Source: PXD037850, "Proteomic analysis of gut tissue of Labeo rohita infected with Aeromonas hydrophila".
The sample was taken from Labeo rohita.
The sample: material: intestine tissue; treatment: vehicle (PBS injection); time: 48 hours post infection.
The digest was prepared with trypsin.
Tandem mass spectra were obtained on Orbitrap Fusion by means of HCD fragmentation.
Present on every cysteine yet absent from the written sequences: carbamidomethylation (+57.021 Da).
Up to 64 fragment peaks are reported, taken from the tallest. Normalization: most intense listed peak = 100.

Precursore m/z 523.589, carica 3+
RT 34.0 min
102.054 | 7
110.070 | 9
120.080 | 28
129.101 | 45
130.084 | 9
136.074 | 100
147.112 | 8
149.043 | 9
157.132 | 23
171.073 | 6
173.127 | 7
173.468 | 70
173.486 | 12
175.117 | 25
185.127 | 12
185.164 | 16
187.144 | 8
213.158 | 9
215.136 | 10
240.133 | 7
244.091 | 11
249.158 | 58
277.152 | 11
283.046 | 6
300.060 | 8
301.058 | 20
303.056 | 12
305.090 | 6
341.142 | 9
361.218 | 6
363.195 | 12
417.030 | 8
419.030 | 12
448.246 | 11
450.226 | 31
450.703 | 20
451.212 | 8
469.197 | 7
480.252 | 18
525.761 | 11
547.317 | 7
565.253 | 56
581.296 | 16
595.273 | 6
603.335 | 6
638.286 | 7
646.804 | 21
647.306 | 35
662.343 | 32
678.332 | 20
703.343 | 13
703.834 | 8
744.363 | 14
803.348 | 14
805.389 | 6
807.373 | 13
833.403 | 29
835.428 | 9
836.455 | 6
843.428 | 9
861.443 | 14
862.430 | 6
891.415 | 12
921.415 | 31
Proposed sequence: YLNEKNELDSSTR
Match confidence: very strong, 99%
Close rivals: none in contention
PTMs: none | Formula: C65H105N19O26 | Share of listed intensity explained: 41% | Cleavages seen: 9 of 12 | Order not shown by the fragments: N3-K5, S11-T12
Ion assignments: y(1) at 175.117 | y(3) at 363.195 | y(4) at 450.226 | y(5) at 565.253 | y(6) at 678.332 | y(7) at 807.373 | y(8) at 921.415 | y(11)++ at 646.804 | y(12)++ at 703.343 | b(2) at 277.152 | b(7) at 891.415 | b(6)-H2O at 744.363 | b(10)-NH3++ at 595.273 | b(11)-H2O++ at 638.286 | a(2) at 249.158 | internal-NE at 244.091 | immonium E at 102.054 | immonium Y at 136.074